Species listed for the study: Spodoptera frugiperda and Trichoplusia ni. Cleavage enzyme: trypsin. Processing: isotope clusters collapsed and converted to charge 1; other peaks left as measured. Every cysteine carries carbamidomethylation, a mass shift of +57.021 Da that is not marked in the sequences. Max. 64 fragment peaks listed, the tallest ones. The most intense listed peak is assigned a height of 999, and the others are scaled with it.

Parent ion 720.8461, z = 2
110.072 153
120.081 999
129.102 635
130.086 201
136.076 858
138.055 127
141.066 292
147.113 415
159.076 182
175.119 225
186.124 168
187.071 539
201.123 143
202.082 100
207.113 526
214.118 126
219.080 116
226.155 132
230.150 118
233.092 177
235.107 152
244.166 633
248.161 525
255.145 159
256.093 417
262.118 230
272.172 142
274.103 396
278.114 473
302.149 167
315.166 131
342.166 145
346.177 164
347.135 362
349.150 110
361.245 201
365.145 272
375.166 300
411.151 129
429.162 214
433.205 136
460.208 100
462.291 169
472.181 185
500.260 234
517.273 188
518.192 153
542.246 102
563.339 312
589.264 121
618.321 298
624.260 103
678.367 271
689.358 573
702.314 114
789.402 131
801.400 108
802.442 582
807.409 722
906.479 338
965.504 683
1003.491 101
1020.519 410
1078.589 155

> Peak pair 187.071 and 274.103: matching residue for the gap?
Difference 87.032, in line with serine (S) (residue mass 87.032).

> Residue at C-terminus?
K = lysine.

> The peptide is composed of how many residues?
Its length is 13 residues.

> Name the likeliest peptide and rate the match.
1. ADSFNVEDTTITK (99%)

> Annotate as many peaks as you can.
120.081 → F immonium
129.102 → y(1)-H2O+
130.086 → y(1)-NH3+
147.113 → y(1)+
159.076 → a(2)+
187.071 → b(2)+
230.150 → y(2)-H2O+
248.161 → y(2)+
256.093 → b(3)-H2O+
274.103 → b(3)+
349.150 → internal-SFN
361.245 → y(3)+
462.291 → y(4)+
518.192 → b(5)-NH3+
563.339 → y(5)+
678.367 → y(6)+
789.402 → y(7)-H2O+
807.409 → y(7)+
906.479 → y(8)+
1003.491 → y(9)-NH3+
1020.519 → y(9)+

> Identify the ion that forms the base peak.
At m/z 120.081 the ion is F immonium, which denotes the immonium ion of phenylalanine.

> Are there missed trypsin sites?
Count: 0.

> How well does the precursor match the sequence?
The theoretical value, m/z 720.8463, yields a relative error of -0.2 ppm.

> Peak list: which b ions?
b2 and b3.